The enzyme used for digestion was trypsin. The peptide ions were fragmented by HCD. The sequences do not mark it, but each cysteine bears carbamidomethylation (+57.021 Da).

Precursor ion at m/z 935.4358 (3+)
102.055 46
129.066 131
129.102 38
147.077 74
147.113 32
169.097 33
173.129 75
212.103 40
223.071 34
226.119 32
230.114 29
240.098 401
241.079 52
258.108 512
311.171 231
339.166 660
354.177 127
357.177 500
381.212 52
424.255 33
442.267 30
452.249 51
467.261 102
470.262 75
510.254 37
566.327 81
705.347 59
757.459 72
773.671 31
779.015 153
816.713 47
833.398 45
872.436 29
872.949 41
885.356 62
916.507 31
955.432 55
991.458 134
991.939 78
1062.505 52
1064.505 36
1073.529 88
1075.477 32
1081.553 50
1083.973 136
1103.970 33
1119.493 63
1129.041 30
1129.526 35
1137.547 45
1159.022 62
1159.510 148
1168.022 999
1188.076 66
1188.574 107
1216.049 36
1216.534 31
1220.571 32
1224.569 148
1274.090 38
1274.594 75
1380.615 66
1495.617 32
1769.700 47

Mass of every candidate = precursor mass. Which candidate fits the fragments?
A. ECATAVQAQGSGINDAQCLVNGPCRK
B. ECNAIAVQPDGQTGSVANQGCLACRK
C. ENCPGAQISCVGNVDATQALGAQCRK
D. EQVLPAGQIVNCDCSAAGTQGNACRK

Choice D, EQVLPAGQIVNCDCSAAGTQGNACRK. Matched b and y ions stand at 1 for A, 2 for B, 2 for C and 18 for D.

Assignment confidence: secure, 99%
Peak identities: 1168.022 y22(2+), 339.166 b3-H2O, 258.108 b2, 357.177 b3, 240.098 b2-H2O, 1159.510 y22-NH3(2+), 1224.569 y23(2+), 1083.973 y20(2+), 991.458 y9, 129.066 int. AG, 354.177 int. PAGQ, 467.261 int. PAGQI, 566.327 int. PAGQIV, 1274.594 y24(2+)+i, 470.262 b4, 1380.615 y13, 1119.493 y21(2+), 1159.022 y22-H2O(2+), 885.356 y16(2+), 705.347 y6, 241.079 b2-NH3, 1062.505 y10, 452.249 b4-H2O, 1769.700 y16, 816.713 y23(3+), 102.055 a1, 833.398 y7, 1274.090 y24(2+), 129.102 y1-H2O, 1216.049 y23-NH3(2+), 169.097 int. PA, 226.119 int. PAG, 1220.571 y12, 147.113 y1, 1075.477 y20-NH3(2+), 1495.617 y14, 442.267 a4, 230.114 a2